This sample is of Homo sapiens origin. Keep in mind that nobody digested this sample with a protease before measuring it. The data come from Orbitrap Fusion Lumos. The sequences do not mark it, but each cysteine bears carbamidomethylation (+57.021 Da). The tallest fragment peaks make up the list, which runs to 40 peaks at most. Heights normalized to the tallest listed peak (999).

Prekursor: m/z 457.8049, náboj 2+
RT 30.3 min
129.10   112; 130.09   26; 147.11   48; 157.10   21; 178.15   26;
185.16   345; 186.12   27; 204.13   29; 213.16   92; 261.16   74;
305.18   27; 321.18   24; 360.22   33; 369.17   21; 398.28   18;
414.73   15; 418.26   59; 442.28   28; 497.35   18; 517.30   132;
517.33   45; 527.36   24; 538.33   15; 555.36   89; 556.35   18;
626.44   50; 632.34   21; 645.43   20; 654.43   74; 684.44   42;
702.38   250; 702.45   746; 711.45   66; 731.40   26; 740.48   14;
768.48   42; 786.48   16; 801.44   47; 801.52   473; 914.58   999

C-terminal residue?
Lysine, symbol K.

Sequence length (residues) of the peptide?
9 residues.

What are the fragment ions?
y1 147.11 | y3 305.18 | y4 418.26 | y5 517.33 | y6 645.43 | y7 702.45 | y8 801.52 | b2 213.16 | b4 398.28 | b5 497.35 | y1-18 129.10 | y1-17 130.09 | y7-18 684.44 | a2 185.16 | VG internal 157.10 | GK internal 186.12

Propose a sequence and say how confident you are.
IVGKVIGTK (0.98)

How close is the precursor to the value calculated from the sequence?
The m/z calculates to 457.8053, so the error is -0.9 ppm.

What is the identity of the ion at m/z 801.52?
The ion y8 accounts for m/z 801.52: the last 8 residues (VGKVIGTK), charge 1+.

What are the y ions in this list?
y1, y3, y4, y5, y6, y7 and y8.